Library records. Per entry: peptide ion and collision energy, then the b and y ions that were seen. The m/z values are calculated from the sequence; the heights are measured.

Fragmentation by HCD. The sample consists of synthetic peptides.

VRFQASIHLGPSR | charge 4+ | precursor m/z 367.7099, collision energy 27
128.592: 2 b2++
175.119: 10 y1+
180.106: 3 y3++
202.126: 1 b3++
256.177: 36 b2+
262.151: 4 y2+
265.158: 2 y5++
266.156: 5 b4++
289.500: 1 y8+++
301.674: 1 b5++
333.688: 78 y6++
359.204: 17 y3+
390.230: 13 y7++
403.245: 14 b3+
416.225: 100 y4+
433.746: 35 y8++
456.921: 29 y12+++
469.264: 33 y9++
470.262: 6 b8++
529.309: 80 y5+
531.304: 27 b4+
533.294: 1 y10++
602.341: 3 b5+
666.368: 31 y6+
779.452: 2 y7+
802.457: 3 b7+
866.484: 2 y8+

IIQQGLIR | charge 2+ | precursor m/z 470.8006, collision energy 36
175.119: 88 y1+
227.175: 13 b2+
288.203: 19 y2+
401.287: 8 y3+
458.309: 39 y4+
586.367: 43 y5+
714.426: 100 y6+
827.510: 29 y7+

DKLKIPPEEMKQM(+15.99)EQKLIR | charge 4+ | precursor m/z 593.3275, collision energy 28
175.119: 18 y1+
244.129: 18 b2+
348.226: 9 b6++
357.213: 9 b3+
401.287: 9 y3+
440.909: 9 y10+++
591.639: 100 y14+++
598.392: 18 b5+
629.334: 9 y15+++
660.860: 9 y10++
672.032: 18 y16+++
709.727: 18 y17+++
725.381: 18 y11++
838.429: 18 y13++
886.955: 36 y14++

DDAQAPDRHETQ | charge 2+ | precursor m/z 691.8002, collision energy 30
147.076: 11 y1+
231.061: 21 b2+
248.124: 17 y2+
302.098: 22 b3+
430.157: 23 b4+
441.707: 7 y7++
477.225: 12 y8++
501.194: 18 b5+
568.242: 25 b10++
576.773: 30 y10++
618.766: 30 b11++
670.327: 10 y5+
882.406: 100 y7+
953.444: 46 y8+
1081.502: 8 y9+
1135.476: 7 b10+

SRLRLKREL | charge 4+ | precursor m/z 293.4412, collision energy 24
244.140: 12 b2+
257.166: 50 b4++
304.207: 75 b7+++
347.221: 100 b8+++
407.767: 25 y6++
417.246: 12 y3+

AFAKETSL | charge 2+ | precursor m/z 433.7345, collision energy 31
132.102: 47 y1+
219.113: 39 b2+
219.134: 22 y2+
290.150: 6 b3+
320.182: 5 y3+
398.216: 4 y7++
418.245: 3 b4+
449.224: 4 y4+
547.287: 7 b5+
577.319: 27 y5+
648.356: 100 y6+
735.367: 11 b7+
795.425: 12 y7+